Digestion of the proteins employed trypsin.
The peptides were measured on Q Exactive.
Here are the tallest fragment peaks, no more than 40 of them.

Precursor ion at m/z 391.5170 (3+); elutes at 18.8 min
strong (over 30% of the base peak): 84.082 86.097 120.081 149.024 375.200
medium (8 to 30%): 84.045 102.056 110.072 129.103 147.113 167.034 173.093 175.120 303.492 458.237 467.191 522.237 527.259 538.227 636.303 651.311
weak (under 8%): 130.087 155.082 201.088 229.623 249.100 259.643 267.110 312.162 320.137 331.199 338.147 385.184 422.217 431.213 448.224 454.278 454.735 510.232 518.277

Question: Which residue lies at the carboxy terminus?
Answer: It is arginine (R).

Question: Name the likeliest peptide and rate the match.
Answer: AEHEALM(ox)AER (0.99)

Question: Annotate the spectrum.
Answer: 84.045 [immonium E-H2O] | 86.097 [immonium L/I] | 102.056 [immonium E] | 110.072 [immonium H] | 173.093 [a2] | 175.120 [y1] | 201.088 [b2] | 320.137 [b3-H2O] | 338.147 [b3] | 375.200 [y3] | 458.237 [y4-CH4SO] | 467.191 [b4] | 510.232 [a5] | 522.237 [y4] | 538.227 [b5] | 651.311 [b6]

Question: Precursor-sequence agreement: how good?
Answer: Calculated m/z 391.5170 implies an error of 0.0 ppm.